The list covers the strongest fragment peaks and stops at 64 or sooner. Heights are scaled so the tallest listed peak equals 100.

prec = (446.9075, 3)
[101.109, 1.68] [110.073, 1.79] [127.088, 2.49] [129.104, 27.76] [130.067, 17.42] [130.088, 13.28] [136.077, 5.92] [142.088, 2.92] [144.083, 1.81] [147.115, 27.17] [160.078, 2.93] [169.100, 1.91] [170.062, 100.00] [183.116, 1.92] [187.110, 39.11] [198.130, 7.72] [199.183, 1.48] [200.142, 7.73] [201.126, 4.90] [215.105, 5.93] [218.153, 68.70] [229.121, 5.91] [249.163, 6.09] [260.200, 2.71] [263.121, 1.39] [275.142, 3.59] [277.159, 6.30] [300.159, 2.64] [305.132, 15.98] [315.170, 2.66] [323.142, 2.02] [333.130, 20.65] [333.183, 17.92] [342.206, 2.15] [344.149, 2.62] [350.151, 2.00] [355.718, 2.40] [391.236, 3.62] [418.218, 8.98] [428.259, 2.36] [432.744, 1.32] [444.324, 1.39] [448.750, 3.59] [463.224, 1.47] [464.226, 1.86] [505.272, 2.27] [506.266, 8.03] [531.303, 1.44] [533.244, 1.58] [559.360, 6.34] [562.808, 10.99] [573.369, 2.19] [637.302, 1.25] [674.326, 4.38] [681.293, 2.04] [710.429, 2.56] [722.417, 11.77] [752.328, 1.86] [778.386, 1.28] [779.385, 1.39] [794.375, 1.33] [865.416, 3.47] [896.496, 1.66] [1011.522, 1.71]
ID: DVLDDAHELALK [almost certain, 99%]
Modifications: none
Monoisotopic mass: 1337.6827 Da
Share of listed intensity explained: 30%
Bonds covered: 9 of 11
Precursor neutral mass: 1337.701 Da
Stretches of unproven order: D1-V2, L9-A10
Peak labels: 147.115 [y1], 260.200 [y2], 444.324 [y4], 573.369 [y5], 710.429 [y6], 355.718 [y6^2], 391.236 [y7^2], 896.496 [y8], 448.750 [y8^2], 1011.522 [y9], 506.266 [y9^2], 562.808 [y10^2], 215.105 [b2], 129.104 [y1-18], 130.088 [y1-17], 187.110 [a2], 344.149 [internal-LDD], 101.109 [Imm-K], 110.073 [Imm-H]

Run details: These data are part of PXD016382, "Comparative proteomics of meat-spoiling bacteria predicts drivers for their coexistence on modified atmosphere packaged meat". Sample details: material: bacterial cells; medium: meat simulation medium; time: exponential growth phase. Digested with trypsin. MS instrument: Q Exactive HF-X | fragmentation: HCD.